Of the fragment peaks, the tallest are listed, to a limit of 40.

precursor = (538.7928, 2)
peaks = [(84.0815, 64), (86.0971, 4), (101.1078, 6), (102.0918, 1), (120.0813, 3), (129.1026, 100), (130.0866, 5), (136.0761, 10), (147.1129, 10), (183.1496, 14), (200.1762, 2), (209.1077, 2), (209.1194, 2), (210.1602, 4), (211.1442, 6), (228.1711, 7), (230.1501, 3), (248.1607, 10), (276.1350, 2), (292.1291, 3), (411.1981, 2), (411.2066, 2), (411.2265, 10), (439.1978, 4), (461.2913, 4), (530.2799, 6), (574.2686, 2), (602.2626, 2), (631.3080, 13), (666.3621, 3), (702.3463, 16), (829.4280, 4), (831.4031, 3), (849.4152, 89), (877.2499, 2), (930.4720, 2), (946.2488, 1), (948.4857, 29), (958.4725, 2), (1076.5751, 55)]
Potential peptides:
#1 KVFAGYYTK (confident)
Modifications: none
Error: +0.8 ppm
Explained intensity: 92%
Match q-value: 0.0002
Source protein: Procollagen-lysine,2-oxoglutarate 5-dioxygenase 2 (PLOD2, O00469)
Species: Homo sapiens
Order not shown by the fragments: G5-Y6
Fragment assignments:
- 84.0815: imm K-NH3
- 101.1078: a_1
- 120.0813: imm F
- 129.1026: y_1-H2O
- 130.0866: y_1-NH3
- 136.0761: imm Y
- 147.1129: y_1
- 200.1762: a_2
- 210.1602: b_2-H2O
- 211.1442: b_2-NH3
- 228.1711: b_2
- 230.1501: y_2-H2O
- 248.1607: y_2
- 276.1350: internal FAG
- 292.1291: internal AGY
- 411.2265: y_3
- 439.1978: internal FAGY
- 530.2799: p-NH3++
- 631.3080: y_5
- 666.3621: b_6
- 702.3463: y_6
- 829.4280: b_7
- 831.4031: y_7-H2O
- 849.4152: y_7
- 930.4720: b_8
- 948.4857: y_8
- 1076.5751: p

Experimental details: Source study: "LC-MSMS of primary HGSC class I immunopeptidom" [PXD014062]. The sample is from Homo sapiens. Survey of the MHC class I immunopeptidome of primary high-grade serous ovarian cancer tumors to find tumor-specific antigens, including those from non-exonic and aberrantly expressed sequences. Each tumor was analysed separately, with some tumors injected twice; there are no treatment or control groups. Tumor homogenized in CHAPS lysis buffer; MHC class I peptides immunoprecipitated with W6/32 antibody beads, dried; nano-LC C18 56-min gradient on Q Exactive HF, data-dependent top-20 MS/MS. Sample conditions: material: ovarian tumor tissue; clinical group: high-grade serous ovarian carcinoma; extract: MHC class I immunoprecipitated peptides (W6/32). Enzyme field: none; sample not digested. Source instrument: Q Exactive HF.